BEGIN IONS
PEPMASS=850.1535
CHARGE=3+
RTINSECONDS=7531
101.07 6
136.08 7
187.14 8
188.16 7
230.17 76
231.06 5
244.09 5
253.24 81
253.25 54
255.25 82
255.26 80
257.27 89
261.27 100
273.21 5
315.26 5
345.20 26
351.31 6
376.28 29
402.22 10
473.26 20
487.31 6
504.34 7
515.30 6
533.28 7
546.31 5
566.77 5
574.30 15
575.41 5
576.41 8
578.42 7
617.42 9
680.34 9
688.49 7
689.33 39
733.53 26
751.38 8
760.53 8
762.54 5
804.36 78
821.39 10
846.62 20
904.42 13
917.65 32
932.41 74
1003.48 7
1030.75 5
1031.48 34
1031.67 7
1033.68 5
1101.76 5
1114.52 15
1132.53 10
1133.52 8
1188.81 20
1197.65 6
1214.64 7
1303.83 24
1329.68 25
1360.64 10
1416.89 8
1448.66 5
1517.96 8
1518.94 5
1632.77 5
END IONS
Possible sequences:
1) (tmt)-DQTDDQVTIDSALAIK(tmt)K(tmt) [99%]
Theoretical neutral mass: 2547.4364 Da
Mass error: +0.9 ppm
Matched intensity: 44%
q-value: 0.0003
Neutral mass: 2547.439 Da
Stretches of unproven order: S11-L13
Peak annotations: 376.28 y1, 733.53 y2, 846.62 y3, 917.65 y4, 1188.81 y7, 1303.83 y8, 1517.96 y10, 345.20 b1, 473.26 b2, 574.30 b3, 689.33 b4, 804.36 b5, 932.41 b6, 1031.48 b7, 1132.53 b8, 1360.64 b10, 1114.52 b8-H2O, 546.31 a3, 904.42 a6, 1003.48 a7, 101.07 Imm-Q, 230.17 cleaved tag

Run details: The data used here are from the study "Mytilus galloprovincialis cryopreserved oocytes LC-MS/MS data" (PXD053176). The sample was taken from Mytilus galloprovincialis. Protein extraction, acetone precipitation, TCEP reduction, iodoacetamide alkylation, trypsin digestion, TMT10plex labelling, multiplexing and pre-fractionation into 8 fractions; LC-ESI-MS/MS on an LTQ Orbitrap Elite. Sample details: material: oocytes; multiplexed conditions: seawater control, DMSO 1.5 M, ethylene glycol 1.5 M, each cryoprotectant with flash freezing or monitored slow freezing; fraction: 4. Proteolytic enzyme: trypsin. Which instrument? LTQ Orbitrap Elite.